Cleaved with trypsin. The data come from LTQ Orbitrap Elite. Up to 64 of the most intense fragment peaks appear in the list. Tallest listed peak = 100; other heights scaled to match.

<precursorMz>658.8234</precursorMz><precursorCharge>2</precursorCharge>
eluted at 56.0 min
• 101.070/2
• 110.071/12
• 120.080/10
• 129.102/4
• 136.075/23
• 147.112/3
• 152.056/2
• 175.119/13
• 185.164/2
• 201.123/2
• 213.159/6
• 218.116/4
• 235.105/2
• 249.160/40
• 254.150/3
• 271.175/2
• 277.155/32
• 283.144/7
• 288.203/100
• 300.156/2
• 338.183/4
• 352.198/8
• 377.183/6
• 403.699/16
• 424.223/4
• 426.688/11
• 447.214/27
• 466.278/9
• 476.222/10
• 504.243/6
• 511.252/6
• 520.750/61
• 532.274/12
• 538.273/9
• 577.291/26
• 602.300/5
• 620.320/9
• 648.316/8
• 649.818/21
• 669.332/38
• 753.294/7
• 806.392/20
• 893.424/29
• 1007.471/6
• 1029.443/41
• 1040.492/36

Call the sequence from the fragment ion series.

For the precursor at m/z 658.8234 in charge state 2+, the neutral mass is 1315.632 Da.

With water plus a proton (19.018) as the starting point, the y ladder from the C-terminus reads:
y1 175.119: +156.101 = R
y2 288.203: +113.084 = L/I
y4 532.274: +244.071 = perhaps D + E, or M(+15.99) + P (order unknown)
y5 669.332: +137.058 = H
y6 806.392: +137.060 = H
y7 893.424: +87.032 = S
y8 1040.492: +147.068 = F
From the end of the y ladder to the whole peptide (MH+): 276.15 = perhaps L/I + Y (order unknown)

b series (read from the N-terminus; start 1.007, a proton):
b2 277.155: +276.148 = perhaps L/I + Y (order unknown)
b3 424.223: +147.068 = F
b4 511.252: +87.029 = S
b5 648.316: +137.064 = H
b? 1029.443: +381.127 = a stretch of undetermined residues
End of the b ladder to MH+ - H2O: 269.19 = perhaps L/I + R (order unknown)

The steps fix (276.148 Da)FSHH(244.071 Da)LR, where a mass stands for residues that they leave open. Each L may be isoleucine.

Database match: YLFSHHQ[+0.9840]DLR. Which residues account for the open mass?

Gap 276.148 -> YL (276.147)
Gap 244.071 -> Q[+0.9840]D (244.070)
Peptide mass: 1315.631 Da (calculated).

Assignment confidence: 98%
Fragment annotation: 175.119 y1, 288.203 y2, 532.274 y4, 669.332 y5, 806.392 y6, 403.699 y6²⁺, 893.424 y7, 447.214 y7²⁺, 1040.492 y8, 520.750 y8²⁺, 577.291 y9²⁺, 277.155 b2, 424.223 b3, 511.252 b4, 648.316 b5, 1029.443 b8, 271.175 y2-NH3, 249.160 a2, 620.320 a5, 649.818 p-H2O²⁺, 110.071 immonium H, 120.080 immonium F, 136.075 immonium Y